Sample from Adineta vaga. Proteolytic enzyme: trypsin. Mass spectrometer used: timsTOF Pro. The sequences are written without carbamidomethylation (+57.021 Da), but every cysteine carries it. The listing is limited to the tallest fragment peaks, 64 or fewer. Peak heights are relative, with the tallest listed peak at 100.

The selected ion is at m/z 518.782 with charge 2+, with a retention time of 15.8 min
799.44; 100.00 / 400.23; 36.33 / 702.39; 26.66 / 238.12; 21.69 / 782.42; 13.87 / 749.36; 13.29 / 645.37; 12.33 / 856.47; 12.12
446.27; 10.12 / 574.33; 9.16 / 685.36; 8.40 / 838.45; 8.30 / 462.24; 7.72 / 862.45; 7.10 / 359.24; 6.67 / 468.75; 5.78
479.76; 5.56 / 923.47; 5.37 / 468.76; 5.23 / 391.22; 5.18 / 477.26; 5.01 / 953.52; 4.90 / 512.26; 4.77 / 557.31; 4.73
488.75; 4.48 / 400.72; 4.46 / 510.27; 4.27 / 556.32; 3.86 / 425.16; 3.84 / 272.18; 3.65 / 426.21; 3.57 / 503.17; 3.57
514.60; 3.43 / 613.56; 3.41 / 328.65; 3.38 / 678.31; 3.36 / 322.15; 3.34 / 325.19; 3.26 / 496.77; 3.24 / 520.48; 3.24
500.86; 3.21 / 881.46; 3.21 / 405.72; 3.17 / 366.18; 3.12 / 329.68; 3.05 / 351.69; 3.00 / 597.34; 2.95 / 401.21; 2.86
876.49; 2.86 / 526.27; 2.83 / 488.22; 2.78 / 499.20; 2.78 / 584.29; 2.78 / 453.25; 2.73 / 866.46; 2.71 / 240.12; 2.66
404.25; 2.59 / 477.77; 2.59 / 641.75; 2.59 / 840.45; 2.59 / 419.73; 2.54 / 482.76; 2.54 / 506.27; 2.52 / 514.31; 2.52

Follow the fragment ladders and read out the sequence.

Precursor (2+) at m/z 518.782: neutral mass 1035.549 Da.

With water plus a proton (19.018) as the starting point, the y ladder from the C-terminus reads:
y? 359.24: +340.22 = an open gap
y? 446.27: +87.03 = S
y? 574.33: +128.06 = Q
y? 645.37: +71.04 = A
y? 702.39: +57.02 = G
y? 799.44: +97.05 = P
y? 856.47: +57.03 = G
y? 953.52: +97.05 = P
Subtracting the last y ion from MH+: 83.04 = T(-18.01)

Starting from a proton (1.007), the b series reads from the N-terminus:
b? 238.12: +237.11 = an open gap
b? 678.31: +440.19 = an open gap
b? 749.36: +71.05 = A
b? 862.45: +113.09 = L/I
Spacing between the final b ion and MH+ minus water: 156.10 = R

Peptide matched to the spectrum: T(-18.01)PGPGAQSALR, computed mass 1035.546 Da. These steps cannot tell L from I.

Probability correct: 0.90
What each peak is: b(3) (238.12), y(7)^2 (351.69), y(3) (359.24), y(8)-18^2 (391.22), y(8)^2 (400.23), y(9)-18^2 (419.73), y(4) (446.27), y(10)-17^2 (468.75), y(10)^2 (477.26), parent-17^2 (510.27), y(5)-18 (556.32), y(5)-17 (557.31), y(5) (574.33), y(6) (645.37), b(8) (678.31), y(7)-17 (685.36), y(7) (702.39), b(9) (749.36), y(8)-17 (782.42), y(8) (799.44), y(9)-18 (838.45), y(9) (856.47), b(10) (862.45), y(10) (953.52)